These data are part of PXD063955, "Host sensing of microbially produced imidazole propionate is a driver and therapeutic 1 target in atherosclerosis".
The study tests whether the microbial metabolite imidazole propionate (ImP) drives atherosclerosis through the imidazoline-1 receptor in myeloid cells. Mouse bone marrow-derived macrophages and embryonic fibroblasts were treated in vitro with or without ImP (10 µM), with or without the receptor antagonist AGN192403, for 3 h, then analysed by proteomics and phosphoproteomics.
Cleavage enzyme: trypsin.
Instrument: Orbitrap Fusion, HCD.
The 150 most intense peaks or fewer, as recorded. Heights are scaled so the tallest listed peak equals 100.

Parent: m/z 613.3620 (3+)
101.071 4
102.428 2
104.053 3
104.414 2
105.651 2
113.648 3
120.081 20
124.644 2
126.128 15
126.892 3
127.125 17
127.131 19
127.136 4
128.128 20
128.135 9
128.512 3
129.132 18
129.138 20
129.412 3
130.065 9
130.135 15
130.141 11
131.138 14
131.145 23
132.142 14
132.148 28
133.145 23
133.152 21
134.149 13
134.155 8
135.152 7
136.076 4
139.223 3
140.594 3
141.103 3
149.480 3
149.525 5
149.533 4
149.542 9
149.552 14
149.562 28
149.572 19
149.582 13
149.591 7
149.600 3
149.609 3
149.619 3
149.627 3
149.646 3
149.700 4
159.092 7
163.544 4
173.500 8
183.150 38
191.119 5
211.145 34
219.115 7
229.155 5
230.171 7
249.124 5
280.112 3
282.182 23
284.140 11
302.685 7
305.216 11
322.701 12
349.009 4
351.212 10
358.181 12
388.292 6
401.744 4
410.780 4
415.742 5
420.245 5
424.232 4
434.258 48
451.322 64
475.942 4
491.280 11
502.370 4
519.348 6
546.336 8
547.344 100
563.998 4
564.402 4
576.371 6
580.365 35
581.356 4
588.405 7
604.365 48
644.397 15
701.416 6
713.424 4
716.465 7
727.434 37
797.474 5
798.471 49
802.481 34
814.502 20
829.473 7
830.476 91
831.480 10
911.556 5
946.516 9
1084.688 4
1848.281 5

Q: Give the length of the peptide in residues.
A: 10 residues in total.

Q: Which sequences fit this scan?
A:
1. (+304.21)-ELPWPLAFEK(+304.21)	99%

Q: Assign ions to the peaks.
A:
Imm-F: 120.08
reporter ion: 126.13
reporter ion: 127.13
reporter ion: 127.13
reporter ion: 127.14
reporter ion: 128.13
reporter ion: 128.14
reporter ion: 129.13
reporter ion: 129.14
reporter ion: 130.14
reporter ion: 130.14
reporter ion: 131.14
reporter ion: 131.15
reporter ion: 132.14
reporter ion: 132.15
reporter ion: 133.15
reporter ion: 133.15
reporter ion: 134.15
reporter ion: 134.16
reporter ion: 135.15
Imm-W: 159.09
internal LP-CO: 183.15
internal AF-CO: 191.12
internal LP: 211.15
internal AF: 219.12
internal PLA: 282.18
internal PW: 284.14
whole tag: 305.22
b1: 434.26
y1: 451.32
a2: 519.35
b2: 547.34
y2: 580.37
b3: 644.40
y3: 727.43
y4: 798.47
a4: 802.48
b4: 830.48
b4+i: 831.48
y5: 911.56

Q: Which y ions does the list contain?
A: y1, y2, y3, y4 and y5.

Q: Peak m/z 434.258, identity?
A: m/z 434.258 is b1: the first residue (E), charge 1+.

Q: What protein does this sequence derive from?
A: Dipeptidyl peptidase 3 (Dpp3, Q99KK7), residues 356 to 365; the same sequence is also encoded elsewhere (other genes: 1).

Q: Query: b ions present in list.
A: b1, b2, b3 and b4.